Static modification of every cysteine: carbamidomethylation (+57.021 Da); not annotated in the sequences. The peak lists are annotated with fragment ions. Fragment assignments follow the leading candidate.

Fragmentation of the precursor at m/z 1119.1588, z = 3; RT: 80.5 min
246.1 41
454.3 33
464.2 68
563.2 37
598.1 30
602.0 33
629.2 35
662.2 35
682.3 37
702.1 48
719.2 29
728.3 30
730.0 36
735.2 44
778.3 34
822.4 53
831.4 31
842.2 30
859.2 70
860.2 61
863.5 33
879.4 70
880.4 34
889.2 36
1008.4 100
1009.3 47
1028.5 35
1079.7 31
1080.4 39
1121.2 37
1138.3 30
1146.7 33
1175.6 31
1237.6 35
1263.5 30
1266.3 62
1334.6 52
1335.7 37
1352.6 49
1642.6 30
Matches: no confident match
Precursor neutral mass: 3354.455 Da

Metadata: Protein cleavage by trypsin. The experiment used HCD for fragmentation. Fragment masses are of low resolution, good to about 0.5 m/z.